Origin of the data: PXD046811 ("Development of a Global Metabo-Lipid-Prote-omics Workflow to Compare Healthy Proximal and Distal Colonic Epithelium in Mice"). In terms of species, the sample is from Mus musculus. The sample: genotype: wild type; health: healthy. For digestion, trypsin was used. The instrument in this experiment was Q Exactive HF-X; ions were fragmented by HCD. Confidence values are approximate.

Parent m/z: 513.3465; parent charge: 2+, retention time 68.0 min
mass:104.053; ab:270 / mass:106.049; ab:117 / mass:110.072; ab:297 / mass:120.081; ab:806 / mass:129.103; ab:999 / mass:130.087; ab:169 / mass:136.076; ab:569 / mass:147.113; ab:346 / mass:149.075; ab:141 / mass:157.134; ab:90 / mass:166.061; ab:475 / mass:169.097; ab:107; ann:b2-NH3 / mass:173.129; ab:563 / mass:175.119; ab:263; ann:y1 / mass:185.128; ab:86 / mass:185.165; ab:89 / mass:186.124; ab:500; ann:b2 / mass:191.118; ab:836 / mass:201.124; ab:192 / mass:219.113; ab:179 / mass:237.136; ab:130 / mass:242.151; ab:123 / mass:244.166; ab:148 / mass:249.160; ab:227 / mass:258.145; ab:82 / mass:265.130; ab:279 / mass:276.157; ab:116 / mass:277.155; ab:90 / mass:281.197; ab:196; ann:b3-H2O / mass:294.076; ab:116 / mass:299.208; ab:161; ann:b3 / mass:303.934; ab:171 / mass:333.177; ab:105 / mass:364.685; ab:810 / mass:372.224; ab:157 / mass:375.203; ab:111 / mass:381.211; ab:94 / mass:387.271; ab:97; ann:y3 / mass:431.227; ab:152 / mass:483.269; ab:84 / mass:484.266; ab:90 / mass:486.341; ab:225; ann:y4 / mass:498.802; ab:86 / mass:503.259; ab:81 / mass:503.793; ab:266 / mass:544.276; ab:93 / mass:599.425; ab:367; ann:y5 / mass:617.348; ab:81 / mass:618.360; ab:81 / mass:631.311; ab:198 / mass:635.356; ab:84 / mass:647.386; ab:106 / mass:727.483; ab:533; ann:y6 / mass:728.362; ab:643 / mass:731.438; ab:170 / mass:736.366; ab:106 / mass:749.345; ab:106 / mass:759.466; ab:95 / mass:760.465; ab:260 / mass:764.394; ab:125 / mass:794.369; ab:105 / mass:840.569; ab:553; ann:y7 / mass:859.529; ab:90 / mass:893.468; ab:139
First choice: GKLQLVVLR
Conf.: almost certain
Elemental formula: C47H88N14O11; Calculated mass: 1024.6757 Da; Explained intensity: 20%; Bond coverage: 6 of 8; Protein: Tight junction protein 2 (Tjp2, Q9Z0U1); Neutral mass: 1024.678 Da; Residues the ladder does not order: G1-K2, V7-L8